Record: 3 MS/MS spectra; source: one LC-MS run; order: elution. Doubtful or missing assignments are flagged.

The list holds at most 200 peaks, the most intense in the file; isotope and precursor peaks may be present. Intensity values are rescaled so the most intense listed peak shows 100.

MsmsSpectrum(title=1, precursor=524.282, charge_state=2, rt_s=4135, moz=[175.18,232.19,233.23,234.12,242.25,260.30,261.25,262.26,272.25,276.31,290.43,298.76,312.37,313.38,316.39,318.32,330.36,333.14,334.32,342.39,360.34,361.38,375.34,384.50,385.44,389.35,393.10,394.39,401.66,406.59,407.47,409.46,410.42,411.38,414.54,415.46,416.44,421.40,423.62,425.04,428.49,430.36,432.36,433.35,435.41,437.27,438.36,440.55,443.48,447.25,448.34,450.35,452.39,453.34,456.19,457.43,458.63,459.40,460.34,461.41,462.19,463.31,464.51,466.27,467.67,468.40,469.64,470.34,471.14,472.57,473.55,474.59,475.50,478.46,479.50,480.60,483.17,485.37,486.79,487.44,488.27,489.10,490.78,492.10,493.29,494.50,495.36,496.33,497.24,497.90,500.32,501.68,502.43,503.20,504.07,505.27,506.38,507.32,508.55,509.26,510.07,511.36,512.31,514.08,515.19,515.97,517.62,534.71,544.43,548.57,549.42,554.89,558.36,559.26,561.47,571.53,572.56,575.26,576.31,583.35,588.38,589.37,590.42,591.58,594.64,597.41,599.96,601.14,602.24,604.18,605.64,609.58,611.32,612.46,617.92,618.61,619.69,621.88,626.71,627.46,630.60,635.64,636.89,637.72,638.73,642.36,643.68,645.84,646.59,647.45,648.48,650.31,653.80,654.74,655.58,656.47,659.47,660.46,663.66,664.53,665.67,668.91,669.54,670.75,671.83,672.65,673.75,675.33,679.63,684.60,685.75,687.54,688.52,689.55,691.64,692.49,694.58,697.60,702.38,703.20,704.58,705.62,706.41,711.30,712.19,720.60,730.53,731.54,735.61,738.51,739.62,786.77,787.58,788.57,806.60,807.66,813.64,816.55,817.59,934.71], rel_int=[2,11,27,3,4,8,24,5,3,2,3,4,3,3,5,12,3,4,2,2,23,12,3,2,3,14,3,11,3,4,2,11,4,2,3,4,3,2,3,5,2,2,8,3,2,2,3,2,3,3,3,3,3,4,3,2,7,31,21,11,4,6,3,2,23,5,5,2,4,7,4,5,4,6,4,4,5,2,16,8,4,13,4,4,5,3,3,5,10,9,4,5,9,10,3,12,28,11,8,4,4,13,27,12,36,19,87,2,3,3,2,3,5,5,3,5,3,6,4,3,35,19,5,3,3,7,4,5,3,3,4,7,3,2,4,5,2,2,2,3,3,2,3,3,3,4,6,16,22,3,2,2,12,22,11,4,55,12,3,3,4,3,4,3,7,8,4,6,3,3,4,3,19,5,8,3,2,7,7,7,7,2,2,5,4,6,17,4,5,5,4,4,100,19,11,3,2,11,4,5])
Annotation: nothing assigned
Proposed peptide: not identified
Neutral mass: 1046.549 Da

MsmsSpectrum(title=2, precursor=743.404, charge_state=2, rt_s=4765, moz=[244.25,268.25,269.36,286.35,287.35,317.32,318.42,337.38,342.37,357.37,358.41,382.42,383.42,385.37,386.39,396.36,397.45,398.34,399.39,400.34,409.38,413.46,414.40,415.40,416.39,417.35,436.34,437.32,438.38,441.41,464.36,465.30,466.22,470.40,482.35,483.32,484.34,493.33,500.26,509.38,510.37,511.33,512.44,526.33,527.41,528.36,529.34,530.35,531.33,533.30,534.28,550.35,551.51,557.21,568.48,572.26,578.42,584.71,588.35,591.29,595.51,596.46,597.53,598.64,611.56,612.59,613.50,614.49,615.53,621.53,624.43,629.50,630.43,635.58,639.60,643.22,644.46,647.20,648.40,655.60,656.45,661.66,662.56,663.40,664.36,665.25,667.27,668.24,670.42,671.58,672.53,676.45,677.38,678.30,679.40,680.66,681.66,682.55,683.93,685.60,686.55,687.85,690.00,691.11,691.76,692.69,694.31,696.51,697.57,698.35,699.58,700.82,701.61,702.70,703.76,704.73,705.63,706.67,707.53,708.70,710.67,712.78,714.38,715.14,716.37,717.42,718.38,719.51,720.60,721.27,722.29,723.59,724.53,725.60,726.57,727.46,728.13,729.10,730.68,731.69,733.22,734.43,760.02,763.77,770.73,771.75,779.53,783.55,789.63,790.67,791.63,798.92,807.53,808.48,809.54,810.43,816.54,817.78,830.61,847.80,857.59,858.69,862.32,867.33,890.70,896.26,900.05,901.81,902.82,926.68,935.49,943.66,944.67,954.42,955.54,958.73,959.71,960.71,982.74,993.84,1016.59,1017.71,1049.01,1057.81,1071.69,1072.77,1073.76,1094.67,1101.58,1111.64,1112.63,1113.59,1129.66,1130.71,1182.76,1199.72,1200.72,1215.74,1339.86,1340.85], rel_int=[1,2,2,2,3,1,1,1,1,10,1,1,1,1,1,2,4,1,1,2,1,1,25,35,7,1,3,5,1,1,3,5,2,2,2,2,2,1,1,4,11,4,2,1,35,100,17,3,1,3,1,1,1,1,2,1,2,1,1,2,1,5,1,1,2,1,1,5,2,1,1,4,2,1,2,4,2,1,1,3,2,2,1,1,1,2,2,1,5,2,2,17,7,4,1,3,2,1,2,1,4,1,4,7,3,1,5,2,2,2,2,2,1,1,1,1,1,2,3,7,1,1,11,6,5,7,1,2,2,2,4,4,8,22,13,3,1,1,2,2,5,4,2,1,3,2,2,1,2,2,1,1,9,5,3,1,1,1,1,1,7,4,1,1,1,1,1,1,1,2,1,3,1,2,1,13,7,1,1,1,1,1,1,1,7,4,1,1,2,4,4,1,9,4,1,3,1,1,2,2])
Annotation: y3 357.37 | y4 470.40 | y7 857.59 | y8 958.73 | y9 1071.69 | y10 1199.72 | b3 287.35 | b4 415.40 | b5 528.36 | b6 629.50 | b10 1129.66 | b12 1339.86 | y9-H2O^2 527.41 | b3-H2O 269.36 | b5-H2O 510.37 | b10-H2O 1111.64 | y3 iso1 358.41 | b4 iso1 416.39 | b5 iso1 529.34 | b6 iso1 630.43 | y7 iso1 858.69 | y8 iso1 959.71 | y9 iso1 1072.77 | b10 iso1 1130.71 | y10 iso1 1200.72 | b12 iso1 1340.85
Proposed peptide: TGQQLTSD[Carbamidomethyl]QLPIK
How sure: 35%
Also possible: none
Neutral mass: 1484.793 Da

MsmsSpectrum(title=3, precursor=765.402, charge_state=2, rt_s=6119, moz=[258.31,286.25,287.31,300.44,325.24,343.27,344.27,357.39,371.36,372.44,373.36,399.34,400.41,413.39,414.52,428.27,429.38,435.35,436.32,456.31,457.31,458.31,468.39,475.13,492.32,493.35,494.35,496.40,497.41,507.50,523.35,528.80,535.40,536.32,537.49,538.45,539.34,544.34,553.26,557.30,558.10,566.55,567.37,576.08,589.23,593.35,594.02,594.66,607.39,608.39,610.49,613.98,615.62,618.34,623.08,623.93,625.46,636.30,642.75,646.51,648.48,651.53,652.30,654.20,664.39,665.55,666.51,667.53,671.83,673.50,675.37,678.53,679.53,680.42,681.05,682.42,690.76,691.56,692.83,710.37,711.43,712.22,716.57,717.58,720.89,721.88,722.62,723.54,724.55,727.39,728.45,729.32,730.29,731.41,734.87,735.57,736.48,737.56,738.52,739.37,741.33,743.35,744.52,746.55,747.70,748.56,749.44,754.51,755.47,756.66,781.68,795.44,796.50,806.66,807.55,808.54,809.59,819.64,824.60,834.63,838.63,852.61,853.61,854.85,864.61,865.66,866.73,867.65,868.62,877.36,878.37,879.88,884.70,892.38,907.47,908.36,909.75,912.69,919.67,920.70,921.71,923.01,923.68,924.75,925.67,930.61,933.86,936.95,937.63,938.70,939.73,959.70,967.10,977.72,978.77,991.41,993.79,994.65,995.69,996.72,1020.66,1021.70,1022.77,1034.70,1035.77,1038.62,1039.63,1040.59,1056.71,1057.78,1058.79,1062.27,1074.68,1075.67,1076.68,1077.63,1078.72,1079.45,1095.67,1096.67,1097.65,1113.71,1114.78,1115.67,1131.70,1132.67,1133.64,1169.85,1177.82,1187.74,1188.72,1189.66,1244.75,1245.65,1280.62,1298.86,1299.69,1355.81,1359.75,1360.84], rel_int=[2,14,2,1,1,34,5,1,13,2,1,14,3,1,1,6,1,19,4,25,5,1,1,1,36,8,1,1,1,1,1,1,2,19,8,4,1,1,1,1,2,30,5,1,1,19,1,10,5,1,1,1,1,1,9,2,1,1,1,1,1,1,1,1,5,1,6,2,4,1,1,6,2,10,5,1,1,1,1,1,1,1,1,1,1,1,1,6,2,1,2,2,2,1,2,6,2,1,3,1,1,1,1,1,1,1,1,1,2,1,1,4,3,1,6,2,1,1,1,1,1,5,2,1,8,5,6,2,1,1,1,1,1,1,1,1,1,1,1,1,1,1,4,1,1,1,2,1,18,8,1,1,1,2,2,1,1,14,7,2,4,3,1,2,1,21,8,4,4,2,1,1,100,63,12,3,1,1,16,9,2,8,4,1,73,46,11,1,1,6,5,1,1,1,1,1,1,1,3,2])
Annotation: nothing assigned
Proposed peptide: none found
Neutral mass: 1528.789 Da

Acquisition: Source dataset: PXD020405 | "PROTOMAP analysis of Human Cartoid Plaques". Species sampled: Homo sapiens. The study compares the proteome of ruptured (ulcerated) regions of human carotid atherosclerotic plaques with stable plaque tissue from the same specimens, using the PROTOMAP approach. The sample: material: carotid atherosclerotic plaque tissue; clinical group: carotid atherosclerosis; method: SDS-PAGE in-gel tryptic digest, label-free LC-MS/MS; fraction: gel band 1. Digestion: trypsin. Method used for fragmentation: CID. Fragment m/z values are accurate only to about 0.5.